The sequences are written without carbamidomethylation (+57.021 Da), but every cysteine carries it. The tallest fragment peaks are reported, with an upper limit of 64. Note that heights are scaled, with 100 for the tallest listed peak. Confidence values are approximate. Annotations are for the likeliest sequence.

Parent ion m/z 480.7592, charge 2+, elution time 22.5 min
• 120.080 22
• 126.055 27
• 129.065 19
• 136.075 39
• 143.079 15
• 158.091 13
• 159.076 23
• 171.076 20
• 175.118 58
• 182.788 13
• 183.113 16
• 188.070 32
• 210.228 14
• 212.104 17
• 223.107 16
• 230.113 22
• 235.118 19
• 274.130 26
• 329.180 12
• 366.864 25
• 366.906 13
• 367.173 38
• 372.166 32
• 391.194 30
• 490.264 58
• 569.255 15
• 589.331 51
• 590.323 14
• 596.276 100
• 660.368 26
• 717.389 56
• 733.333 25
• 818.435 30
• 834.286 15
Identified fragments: y1 175.118 | y3 391.194 | y4 490.264 | y5 589.331 | y6 660.368 | y7 717.389 | y8 818.435 | b2 143.079 | y1-17 158.091 | int ATG-18 212.104 | int ATG 230.113 | int TGAV 329.180
Candidates, best first: {"AATGAVVSER": 0.99}
Theoretical neutral mass: 959.5036 Da | Bond coverage: 7 of 9 | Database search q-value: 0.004 | Measured neutral mass: 959.504 Da | Specificity: one end was not made by the enzyme | Order not fixed by the main ion series: S8-E9

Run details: Taxon: Homo sapiens. The digest was prepared with trypsin. Peptides were fragmented with HCD and the spectra were recorded on Q Exactive.